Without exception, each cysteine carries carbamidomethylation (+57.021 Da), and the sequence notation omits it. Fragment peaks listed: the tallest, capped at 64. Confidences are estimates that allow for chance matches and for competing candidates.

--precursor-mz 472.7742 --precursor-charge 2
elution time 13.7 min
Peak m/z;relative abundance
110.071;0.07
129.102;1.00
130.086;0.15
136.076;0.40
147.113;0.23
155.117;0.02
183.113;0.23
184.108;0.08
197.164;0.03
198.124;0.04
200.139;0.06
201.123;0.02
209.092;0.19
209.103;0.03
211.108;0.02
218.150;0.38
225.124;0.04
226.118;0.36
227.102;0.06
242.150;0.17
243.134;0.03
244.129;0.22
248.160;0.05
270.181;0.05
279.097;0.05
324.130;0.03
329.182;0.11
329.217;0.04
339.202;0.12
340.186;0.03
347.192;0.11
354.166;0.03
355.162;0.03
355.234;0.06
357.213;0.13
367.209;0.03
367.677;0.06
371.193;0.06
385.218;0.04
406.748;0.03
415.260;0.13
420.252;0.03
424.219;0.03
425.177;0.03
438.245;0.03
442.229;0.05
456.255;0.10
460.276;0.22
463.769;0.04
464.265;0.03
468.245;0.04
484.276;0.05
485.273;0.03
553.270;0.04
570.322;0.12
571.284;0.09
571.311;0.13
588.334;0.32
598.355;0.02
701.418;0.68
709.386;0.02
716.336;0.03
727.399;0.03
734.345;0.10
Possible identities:
#1 KDLQELAK 70%
Assignments: 129.102 y(1)-H2O, 130.086 y(1)-NH3, 147.113 y(1), 200.139 y(2)-H2O, 201.123 y(2)-NH3, 218.150 y(2), 225.124 internal-EL-H2O, 226.118 b(2)-H2O, 227.102 b(2)-NH3, 242.150 internal-LQ, 243.134 internal-EL, 244.129 b(2), 329.217 a(3), 339.202 b(3)-H2O, 340.186 b(3)-NH3, 357.213 b(3), 371.193 internal-LQE, 442.229 internal-QELA, 460.276 y(4), 463.769 parent-H2O²⁺, 464.265 parent-NH3²⁺, 468.245 b(4)-NH3, 484.276 internal-LQEL, 485.273 b(4), 570.322 y(5)-H2O, 571.311 y(5)-NH3, 588.334 y(5), 701.418 y(6), 709.386 b(6)-H2O, 727.399 b(6)

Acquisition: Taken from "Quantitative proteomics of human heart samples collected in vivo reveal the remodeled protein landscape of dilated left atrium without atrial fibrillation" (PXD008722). Organism: Homo sapiens. Conditions of this sample: material: right atrium biopsy; clinical group: mitral valve regurgitation; fraction: 1. The proteins had been digested by trypsin. Acquired on Q Exactive with HCD.